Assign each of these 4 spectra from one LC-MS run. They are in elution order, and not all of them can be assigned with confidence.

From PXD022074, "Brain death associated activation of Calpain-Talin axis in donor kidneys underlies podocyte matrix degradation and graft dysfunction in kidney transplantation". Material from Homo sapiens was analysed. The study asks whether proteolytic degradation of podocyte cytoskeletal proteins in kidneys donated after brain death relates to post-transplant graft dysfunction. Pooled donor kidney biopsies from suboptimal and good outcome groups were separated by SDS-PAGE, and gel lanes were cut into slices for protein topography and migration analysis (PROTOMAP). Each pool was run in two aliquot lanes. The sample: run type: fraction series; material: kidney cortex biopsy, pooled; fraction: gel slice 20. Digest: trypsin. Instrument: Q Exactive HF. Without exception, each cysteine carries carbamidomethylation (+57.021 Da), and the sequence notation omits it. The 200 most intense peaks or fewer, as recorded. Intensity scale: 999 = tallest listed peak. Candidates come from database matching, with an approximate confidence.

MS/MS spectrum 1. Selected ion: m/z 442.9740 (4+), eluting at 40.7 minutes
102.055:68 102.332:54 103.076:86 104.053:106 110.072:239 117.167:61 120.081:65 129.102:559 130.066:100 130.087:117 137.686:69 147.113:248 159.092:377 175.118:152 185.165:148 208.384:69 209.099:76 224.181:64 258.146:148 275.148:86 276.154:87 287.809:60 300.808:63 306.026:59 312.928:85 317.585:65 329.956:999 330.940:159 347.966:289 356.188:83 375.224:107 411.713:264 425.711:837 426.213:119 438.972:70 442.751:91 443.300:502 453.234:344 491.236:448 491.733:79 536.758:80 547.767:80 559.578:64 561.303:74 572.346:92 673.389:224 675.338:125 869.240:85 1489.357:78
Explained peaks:
- y1, 147.113
- y2, 276.154
- y3, 375.224
- y4, 561.303
- y5, 675.338
- b6++, 425.711
- b7++, 491.236
- b8++, 547.767
- y1-H2O, 129.102
- y1-NH3, 130.087
- y2-H2O, 258.146
- y2-NH3++, 130.066
- immonium E, 102.055
- immonium M, 104.053
- immonium H, 110.072
- immonium W, 159.092
- b6++ M+1, 426.213
- b7++ M+1, 491.733
Sequence: (ac)-RKEQEHMINWVEK (possible, 50%)

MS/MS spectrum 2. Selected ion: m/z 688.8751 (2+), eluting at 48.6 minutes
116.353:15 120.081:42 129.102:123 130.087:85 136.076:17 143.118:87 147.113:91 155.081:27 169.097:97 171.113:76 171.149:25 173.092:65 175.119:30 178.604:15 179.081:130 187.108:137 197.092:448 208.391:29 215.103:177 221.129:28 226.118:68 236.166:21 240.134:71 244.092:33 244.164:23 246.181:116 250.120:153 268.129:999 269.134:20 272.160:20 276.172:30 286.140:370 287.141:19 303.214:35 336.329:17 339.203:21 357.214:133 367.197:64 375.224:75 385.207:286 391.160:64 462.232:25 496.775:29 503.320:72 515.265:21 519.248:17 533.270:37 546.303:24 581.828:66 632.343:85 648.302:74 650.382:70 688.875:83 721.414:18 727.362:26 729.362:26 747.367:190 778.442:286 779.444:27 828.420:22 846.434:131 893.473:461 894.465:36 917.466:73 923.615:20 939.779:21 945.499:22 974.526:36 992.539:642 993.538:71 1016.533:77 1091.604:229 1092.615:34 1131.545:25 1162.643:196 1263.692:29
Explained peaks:
- y1, 147.113
- y2, 246.181
- y3, 375.224
- y4, 503.320
- y5, 650.382
- y6, 721.414
- y7, 778.442
- y8, 893.473
- y9, 992.539
- y9++, 496.775
- y10, 1091.604
- y10++, 546.303
- y11, 1162.643
- y11++, 581.828
- y12, 1263.692
- y12++, 632.343
- b2, 215.103
- b3, 286.140
- b4, 385.207
- b8, 727.362
- y1-H2O, 129.102
- y1-NH3, 130.087
- y3-H2O, 357.214
- y9-H2O, 974.526
- b2-H2O, 197.092
- b3-H2O, 268.129
- b4-H2O, 367.197
- a2, 187.108
- prec++, 688.875
- int. AV-CO, 143.118
- int. TA-H2O, 155.081
- int. AV, 171.113
- int. TA, 173.092
- int. DGA, 244.092
- int. TAV, 272.160
- int. FK, 276.172
- int. DGAF, 391.160
- immonium F, 120.081
- b3-H2O M+1, 269.134
- b3 M+1, 287.141
- y7 M+1, 779.444
- y9 M+1, 993.538
- y10 M+1, 1092.615
Sequence: (ac)-ATAVVDGAFKEVK (probable, 85%)
Formula: C62H101N15O20
Intensity explained: 79%
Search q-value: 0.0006
Source protein: Peroxiredoxin-2 (PRDX2, P32119)
Residues whose order the peaks leave open: none

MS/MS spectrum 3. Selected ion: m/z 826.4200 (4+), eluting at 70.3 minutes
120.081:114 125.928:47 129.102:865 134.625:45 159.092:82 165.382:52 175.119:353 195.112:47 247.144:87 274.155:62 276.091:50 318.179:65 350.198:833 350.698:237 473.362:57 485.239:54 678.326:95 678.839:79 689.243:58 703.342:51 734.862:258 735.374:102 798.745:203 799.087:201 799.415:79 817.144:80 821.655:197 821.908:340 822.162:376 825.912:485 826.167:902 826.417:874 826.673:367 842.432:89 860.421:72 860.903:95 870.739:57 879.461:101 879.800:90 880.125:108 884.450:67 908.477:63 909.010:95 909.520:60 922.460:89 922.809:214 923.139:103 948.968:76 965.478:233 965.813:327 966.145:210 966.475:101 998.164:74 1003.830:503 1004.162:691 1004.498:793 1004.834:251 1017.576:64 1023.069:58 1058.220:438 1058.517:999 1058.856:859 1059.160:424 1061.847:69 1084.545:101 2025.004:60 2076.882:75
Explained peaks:
- y1, 175.119
- y6++, 350.198
- y12++, 678.326
- y13++, 734.862
- y15++, 884.450
- y16++, 948.968
- y20+++, 798.745
- y22+++, 879.461
- y23+++, 922.460
- y24+++, 965.478
- y25+++, 1003.830
- b13++, 860.421
- b2-H2O, 274.155
- prec-NH3++++, 821.655
- prec++++, 825.912
- immonium W, 159.092
- y6++ M+1, 350.698
- y20+++ M+1, 799.087
- y20+++ M+2, 799.415
- prec-NH3++++ M+1, 821.908
- prec-NH3++++ M+2, 822.162
- prec++++ M+1, 826.167
- prec++++ M+2, 826.417
- prec++++ M+3, 826.673
- y22+++ M+1, 879.800
- y24+++ M+1, 965.813
- y24+++ M+2, 966.145
- y24+++ M+3, 966.475
- y25+++ M+1, 1004.162
- y25+++ M+2, 1004.498
- y25+++ M+3, 1004.834
Sequence: KYDEELEERLVEWIIVQCGPDVGRPDR as its M+2 isotope (probable, 90%)
Formula: C144H226N40O47S
Intensity explained: 62%
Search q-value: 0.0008
Source protein: Transgelin (TAGLN, Q01995)
Residues whose order the peaks leave open: K1-Y2, L6-E7, E8-V11, V16-D21, V22-D26

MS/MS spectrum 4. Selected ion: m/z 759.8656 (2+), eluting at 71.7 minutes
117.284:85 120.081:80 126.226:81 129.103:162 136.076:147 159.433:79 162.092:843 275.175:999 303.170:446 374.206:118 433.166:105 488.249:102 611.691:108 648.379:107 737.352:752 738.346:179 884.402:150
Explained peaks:
- y7, 737.352
- y8, 884.402
- b2, 303.170
- b3, 374.206
- b4, 488.249
- y1-H2O, 129.103
- a2, 275.175
- immonium F, 120.081
- immonium Y, 136.076
Sequence: (+26)-IYANFFPYGDASK (possible, 40%)